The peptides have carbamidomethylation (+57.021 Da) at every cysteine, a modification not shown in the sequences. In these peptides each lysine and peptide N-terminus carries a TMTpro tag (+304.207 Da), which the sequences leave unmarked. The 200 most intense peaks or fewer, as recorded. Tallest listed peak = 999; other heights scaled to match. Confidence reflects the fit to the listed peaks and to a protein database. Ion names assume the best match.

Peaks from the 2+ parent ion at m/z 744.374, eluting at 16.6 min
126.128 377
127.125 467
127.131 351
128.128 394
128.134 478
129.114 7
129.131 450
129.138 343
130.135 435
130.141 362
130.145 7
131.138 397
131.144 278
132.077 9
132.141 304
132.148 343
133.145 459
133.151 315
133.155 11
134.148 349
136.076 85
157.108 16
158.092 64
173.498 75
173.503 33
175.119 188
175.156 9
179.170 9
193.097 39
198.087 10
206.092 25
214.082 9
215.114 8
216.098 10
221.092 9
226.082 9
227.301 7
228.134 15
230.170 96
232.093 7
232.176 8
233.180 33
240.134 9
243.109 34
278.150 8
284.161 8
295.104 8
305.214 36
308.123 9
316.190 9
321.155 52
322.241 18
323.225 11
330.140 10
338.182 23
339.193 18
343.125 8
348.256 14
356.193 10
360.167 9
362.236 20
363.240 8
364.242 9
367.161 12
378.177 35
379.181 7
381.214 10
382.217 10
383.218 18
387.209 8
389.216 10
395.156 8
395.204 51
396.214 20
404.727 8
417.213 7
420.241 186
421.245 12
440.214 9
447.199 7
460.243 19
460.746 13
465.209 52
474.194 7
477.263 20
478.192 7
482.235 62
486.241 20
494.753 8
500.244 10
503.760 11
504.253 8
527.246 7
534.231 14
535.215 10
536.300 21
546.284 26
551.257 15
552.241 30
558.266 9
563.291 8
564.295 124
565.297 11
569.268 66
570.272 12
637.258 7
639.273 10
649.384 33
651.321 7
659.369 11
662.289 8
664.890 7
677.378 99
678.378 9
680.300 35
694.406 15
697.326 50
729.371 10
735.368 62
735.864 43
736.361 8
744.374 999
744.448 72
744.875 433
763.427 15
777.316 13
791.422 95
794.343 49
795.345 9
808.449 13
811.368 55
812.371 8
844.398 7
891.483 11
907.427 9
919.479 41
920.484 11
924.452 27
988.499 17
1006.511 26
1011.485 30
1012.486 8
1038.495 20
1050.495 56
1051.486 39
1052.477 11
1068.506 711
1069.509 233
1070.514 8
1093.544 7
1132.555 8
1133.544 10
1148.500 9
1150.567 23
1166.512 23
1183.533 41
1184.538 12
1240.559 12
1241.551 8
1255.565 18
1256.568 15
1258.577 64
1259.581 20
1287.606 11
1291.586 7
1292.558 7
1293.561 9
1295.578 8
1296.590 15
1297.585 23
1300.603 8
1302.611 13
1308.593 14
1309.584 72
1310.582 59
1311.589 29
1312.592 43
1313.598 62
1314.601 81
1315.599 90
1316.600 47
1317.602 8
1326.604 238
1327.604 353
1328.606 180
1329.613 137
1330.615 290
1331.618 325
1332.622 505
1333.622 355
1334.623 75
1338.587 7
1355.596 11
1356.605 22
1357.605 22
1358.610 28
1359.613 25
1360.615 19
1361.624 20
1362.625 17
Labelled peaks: 175.119 y1 +R, 338.182 y2 +Y, 395.204 y3 +G, 482.235 y4 +S, 569.268 y5 +S, 697.326 y6 +Q, 811.368 y7 +N, 924.452 y8 +L, 1011.485 y9 +S, 1068.506 y10 +G, 420.241 b1 +D, 477.263 b2 +G, 564.295 b3 +S, 677.378 b4 +L, 791.422 b5 +N, 919.479 b6 +Q, 1006.511 b7 +S, 1093.544 b8 +S, 1150.567 b9 +G, 157.108 y1-H2O, 158.092 y1-NH3, 321.155 y2-NH3, 378.177 y3-NH3, 465.209 y4-NH3, 551.257 y5-H2O, 552.241 y5-NH3, 680.300 y6-NH3, 794.343 y7-NH3, 907.427 y8-NH3, 1050.495 y10-H2O, 1051.486 y10-NH3, 546.284 b3-H2O, 659.369 b4-H2O, 988.499 b7-H2O, 1132.555 b9-H2O, 1133.544 b9-NH3, 536.300 a3, 649.384 a4, 763.427 a5, 891.483 a6, 735.368 precursor-H2O 2+, 744.374 precursor 2+, 193.097 GY-CO internal, 198.087 QS-H2O internal, 214.082 SSG-H2O internal, 215.114 NQ-CO internal, 216.098 QS internal, 221.092 GY internal, 228.134 LN internal, 232.093 SSG internal, 243.109 NQ internal, 308.123 SGY internal, 330.140 NQS internal, 356.193 LNQ internal, 395.156 SSGY internal, 129.114 R immonium, 136.076 Y immonium, 305.214 intact tag, 126.128 reporter, 127.125 reporter, 127.131 reporter, 128.128 reporter, 128.134 reporter, 129.131 reporter, 129.138 reporter, 130.135 reporter, 130.141 reporter, 130.145 reporter, 131.138 reporter, 131.144 reporter, 132.141 reporter, 132.148 reporter, 133.145 reporter, 133.151 reporter, 133.155 reporter, 134.148 reporter, 379.181 y3-NH3 iso1, 421.245 b1 iso1, 565.297 b3 iso1, 570.272 y5 iso1, 678.378 b4 iso1, 735.864 precursor-H2O 2+ iso1, 736.361 precursor-H2O 2+ iso2, 744.875 precursor 2+ iso1, 795.345 y7-NH3 iso1, 812.371 y7 iso1, 920.484 b6 iso1, 1012.486 y9 iso1, 1069.509 y10 iso1, 1070.514 y10 iso2
Likeliest peptide: DGSLNQSSGYR - 99%
Theoretical neutral mass: 1486.7337 Da | Share of listed intensity explained: 71% | Bonds covered: 10 of 10

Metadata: The sample was sourced from Rattus norvegicus. The sample: material: whole brain. For digestion, trypsin was used. Peptides were fragmented with HCD and the spectra were recorded on Orbitrap Fusion.